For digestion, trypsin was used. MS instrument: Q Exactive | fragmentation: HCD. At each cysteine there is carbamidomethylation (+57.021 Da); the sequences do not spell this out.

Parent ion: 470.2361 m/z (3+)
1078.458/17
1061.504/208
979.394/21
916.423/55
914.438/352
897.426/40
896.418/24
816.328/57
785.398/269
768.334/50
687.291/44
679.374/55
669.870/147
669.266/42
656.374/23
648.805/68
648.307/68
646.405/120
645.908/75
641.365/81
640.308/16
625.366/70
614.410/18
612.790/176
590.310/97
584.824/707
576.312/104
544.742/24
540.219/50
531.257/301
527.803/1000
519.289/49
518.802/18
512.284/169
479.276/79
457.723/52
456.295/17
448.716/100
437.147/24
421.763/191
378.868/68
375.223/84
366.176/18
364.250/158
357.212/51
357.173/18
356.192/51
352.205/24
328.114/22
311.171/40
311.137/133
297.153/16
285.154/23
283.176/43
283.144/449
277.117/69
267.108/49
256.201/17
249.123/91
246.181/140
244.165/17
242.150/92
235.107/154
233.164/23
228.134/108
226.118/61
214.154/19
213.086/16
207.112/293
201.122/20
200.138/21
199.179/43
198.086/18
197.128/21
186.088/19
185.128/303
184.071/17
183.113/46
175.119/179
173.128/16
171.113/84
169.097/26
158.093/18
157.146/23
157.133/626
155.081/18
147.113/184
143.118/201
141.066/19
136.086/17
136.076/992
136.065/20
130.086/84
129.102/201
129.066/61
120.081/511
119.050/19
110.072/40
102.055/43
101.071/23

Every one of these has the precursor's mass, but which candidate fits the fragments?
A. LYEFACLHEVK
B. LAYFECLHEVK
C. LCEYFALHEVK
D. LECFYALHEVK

Choice B, LAYFECLHEVK. Matched b and y ion counts: 8 for A, 13 for B, 7 for C and 7 for D.

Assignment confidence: confident, 99%
Explained peaks:
147.113,y1
246.181,y2
375.223,y3
512.284,y4
625.366,y5
785.398,y6
914.438,y7
457.723,y7^2+
1061.504,y8
531.257,y8^2+
612.790,y9^2+
648.307,y10^2+
185.128,b2
129.102,y1-H2O
130.086,y1-NH3
357.212,y3-H2O
448.716,y7-H2O^2+
157.133,a2
207.112,int. AY-CO
235.107,int. AY
249.123,int. FE-CO
267.108,int. HE
277.117,int. FE
283.144,int. YF-CO
311.137,int. YF
366.176,int. HEV
437.147,int. FEC
540.219,int. ECLH
102.055,immonium E
110.072,immonium H
120.081,immonium F
136.076,immonium Y
648.805,y10^2+ isotope